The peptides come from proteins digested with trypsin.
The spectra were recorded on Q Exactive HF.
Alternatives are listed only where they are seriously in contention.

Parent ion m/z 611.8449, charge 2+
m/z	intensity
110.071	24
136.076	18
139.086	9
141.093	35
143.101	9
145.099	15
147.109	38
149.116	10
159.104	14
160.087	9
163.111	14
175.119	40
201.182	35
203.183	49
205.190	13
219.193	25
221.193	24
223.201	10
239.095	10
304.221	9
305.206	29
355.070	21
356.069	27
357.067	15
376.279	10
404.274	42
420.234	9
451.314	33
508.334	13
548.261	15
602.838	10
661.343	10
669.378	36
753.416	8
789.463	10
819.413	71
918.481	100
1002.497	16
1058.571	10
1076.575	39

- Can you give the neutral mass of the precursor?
  In daltons, 1221.675, from (m/z − 1.00728) × 2.

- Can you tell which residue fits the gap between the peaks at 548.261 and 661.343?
  Observed difference: 113.082. Matching residue: leucine or isoleucine (L/I). Residue mass: 113.084.

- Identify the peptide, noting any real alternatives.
  [+304.2054]-VGTIGGMQR
How sure: 0.99

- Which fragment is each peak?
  {"y1": 175.119, "a1": 376.279, "b1": 404.274, "y5": 548.261, "p-H2O(2+)": 602.838, "y6": 661.343, "b6": 789.463, "y8": 819.413}

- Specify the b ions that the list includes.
  b1 and b6.

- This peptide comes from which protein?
  Metalloendopeptidase (C7M84_020532, A0A3R7QAF3), residues 127 to 135.

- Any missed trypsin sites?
  No site was missed.